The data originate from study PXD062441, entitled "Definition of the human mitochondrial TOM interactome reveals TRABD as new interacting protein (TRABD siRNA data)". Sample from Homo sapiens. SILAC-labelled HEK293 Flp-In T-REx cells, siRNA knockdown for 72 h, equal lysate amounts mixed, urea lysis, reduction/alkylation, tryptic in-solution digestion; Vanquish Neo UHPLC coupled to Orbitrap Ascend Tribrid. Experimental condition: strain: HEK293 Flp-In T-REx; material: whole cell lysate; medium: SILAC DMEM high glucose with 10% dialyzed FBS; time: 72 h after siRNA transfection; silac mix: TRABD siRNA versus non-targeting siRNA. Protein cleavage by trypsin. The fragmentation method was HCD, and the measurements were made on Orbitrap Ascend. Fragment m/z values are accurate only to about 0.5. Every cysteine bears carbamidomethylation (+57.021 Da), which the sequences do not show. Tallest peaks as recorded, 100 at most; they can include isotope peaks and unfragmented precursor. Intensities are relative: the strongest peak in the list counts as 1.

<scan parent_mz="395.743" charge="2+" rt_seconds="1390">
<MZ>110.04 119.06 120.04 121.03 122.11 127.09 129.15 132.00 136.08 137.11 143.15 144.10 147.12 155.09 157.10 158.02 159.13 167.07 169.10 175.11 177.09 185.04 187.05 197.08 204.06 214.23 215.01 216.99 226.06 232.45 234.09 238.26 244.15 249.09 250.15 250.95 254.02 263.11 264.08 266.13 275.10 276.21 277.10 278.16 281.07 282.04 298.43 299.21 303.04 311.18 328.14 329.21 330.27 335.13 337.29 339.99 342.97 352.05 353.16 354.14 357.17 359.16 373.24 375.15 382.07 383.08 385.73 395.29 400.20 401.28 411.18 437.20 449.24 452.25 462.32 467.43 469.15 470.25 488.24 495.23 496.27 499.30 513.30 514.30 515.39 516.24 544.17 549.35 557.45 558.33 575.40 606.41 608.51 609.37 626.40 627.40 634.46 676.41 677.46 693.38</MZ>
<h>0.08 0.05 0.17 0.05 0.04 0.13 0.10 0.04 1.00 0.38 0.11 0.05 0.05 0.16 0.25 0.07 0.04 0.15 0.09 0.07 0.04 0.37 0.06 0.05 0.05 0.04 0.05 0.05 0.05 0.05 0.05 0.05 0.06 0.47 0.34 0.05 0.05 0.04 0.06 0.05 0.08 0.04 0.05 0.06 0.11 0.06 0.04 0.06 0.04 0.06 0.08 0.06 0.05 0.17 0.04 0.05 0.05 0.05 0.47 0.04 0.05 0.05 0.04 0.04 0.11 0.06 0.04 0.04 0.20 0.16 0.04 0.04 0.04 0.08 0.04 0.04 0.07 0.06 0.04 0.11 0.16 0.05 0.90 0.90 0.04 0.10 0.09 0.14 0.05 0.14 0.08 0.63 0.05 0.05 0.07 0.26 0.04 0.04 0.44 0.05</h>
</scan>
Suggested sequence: LAGPVPAR(+10) (0.99)
Modified residues: a heavy SILAC label on R8
Monoisotopic mass: 789.4736 Da
Matched intensity: 22%
Backbone bonds with an ion: 5 of 7
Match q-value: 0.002
Source protein: Dynein axonemal assembly factor 5 (DNAAF5, Q86Y56)
Protein positions: 125-132
Organism: Homo sapiens
Measured neutral mass: 789.471 Da
Order not shown by the fragments: P6-R8
Peak annotations: 157.10 a2+, 167.07 b2-H2O+ or y1-H2O+, 185.04 y1+ or b2+, 214.23 a3+, 335.13 y3-H2O+, 353.16 y3+, 354.14 y3+ M+1, 452.25 y4+, 549.35 y5+, 606.41 y6+, 677.46 y7+